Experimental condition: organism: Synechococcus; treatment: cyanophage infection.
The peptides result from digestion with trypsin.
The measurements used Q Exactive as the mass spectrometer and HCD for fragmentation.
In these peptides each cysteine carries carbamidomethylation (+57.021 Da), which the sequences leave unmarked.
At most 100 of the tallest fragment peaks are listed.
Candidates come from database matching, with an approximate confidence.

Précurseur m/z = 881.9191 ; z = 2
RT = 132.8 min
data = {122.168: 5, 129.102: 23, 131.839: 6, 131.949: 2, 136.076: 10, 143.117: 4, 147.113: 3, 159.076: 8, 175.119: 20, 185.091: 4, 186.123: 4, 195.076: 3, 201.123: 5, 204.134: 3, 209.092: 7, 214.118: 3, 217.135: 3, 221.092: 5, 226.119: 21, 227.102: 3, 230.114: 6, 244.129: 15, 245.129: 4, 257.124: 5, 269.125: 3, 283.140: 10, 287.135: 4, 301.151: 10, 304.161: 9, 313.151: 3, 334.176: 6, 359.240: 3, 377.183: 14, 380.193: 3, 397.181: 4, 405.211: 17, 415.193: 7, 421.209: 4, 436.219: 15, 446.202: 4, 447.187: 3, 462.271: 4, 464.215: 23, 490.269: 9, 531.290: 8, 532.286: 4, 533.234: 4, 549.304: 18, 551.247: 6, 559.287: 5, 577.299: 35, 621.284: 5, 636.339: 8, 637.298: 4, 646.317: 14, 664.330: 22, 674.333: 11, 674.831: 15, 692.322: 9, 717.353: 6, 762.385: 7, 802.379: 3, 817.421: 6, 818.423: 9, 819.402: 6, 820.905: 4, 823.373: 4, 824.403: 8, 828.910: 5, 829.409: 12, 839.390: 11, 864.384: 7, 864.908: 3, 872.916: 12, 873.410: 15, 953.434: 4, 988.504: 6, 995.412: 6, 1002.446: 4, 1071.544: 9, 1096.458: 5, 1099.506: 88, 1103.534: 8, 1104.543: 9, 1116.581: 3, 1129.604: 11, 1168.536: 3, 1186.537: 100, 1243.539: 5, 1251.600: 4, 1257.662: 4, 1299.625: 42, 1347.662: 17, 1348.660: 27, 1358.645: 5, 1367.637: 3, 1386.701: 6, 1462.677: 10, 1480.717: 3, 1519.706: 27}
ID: DKGYISPYFATDTER
Match confidence: 99%
Modified residues: none | Formula: C79H115N19O27 | Calculated mass: 1761.8210 Da | Precursor error: +1.5 ppm | Cleavages seen: 13 of 14 | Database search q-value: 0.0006 | Observed mass: 1761.824 Da | Order not shown by the fragments: T11-D12
Labelled peaks: 175.119 [y1], 304.161 [y2], 405.211 [y3], 621.284 [y5], 692.322 [y6], 839.390 [y7], 1002.446 [y8], 1099.506 [y9], 1186.537 [y10], 1299.625 [y11], 1462.677 [y12], 1519.706 [y13], 824.403 [y14^2], 244.129 [b2], 301.151 [b3], 464.215 [b4], 577.299 [b5], 664.330 [b6], 287.135 [y2-NH3], 1168.536 [y10-H2O], 226.119 [b2-H2O], 227.102 [b2-NH3], 283.140 [b3-H2O], 446.202 [b4-H2O], 447.187 [b4-NH3], 559.287 [b5-H2O], 646.317 [b6-H2O], 436.219 [a4], 549.304 [a5], 636.339 [a6], 872.916 [precursor-H2O^2], 873.410 [precursor-NH3^2], 185.091 [SP internal], 186.123 [KG internal], 201.123 [IS internal], 221.092 [GY internal], 334.176 [GYI internal], 421.209 [GYIS internal], 462.271 [KGYI internal], 136.076 [Y immonium]